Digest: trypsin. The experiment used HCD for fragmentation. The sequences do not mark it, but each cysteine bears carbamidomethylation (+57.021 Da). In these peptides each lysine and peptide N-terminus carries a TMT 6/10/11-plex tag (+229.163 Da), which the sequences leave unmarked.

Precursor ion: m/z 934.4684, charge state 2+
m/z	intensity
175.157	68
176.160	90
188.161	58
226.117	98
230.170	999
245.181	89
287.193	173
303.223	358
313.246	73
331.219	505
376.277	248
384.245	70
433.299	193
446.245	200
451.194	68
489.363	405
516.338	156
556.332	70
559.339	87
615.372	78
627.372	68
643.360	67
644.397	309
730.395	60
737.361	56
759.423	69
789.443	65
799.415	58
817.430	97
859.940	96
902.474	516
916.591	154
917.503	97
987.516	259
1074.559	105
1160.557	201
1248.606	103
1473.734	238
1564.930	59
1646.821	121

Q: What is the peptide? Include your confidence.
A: {"TPQSSSPMDQM[Oxidation]GK": "strong, 95%"}

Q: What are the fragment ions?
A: 230.17 tag ion, 303.22 a1, 331.22 b1, 376.28 y1, 433.30 y2, 516.34 y3-64, 556.33 b3, 615.37 a4, 643.36 b4, 644.40 y4-64, 730.40 b5, 759.42 y5-64, 799.42 b6-18, 817.43 b6, 902.47 precursor-64^2, 987.52 y7-64, 1160.56 b9, 1248.61 y10-64, 1473.73 y12-64

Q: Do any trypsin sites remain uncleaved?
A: None.

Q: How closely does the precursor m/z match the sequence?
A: The calculated m/z equals 934.4683; accordingly, the error equals +0.1 ppm.

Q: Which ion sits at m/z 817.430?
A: m/z 817.430 is identified as b6, representing the first 6 residues (TPQSSS), charge 1+.

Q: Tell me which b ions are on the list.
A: b1, b3, b4, b5, b6 and b9.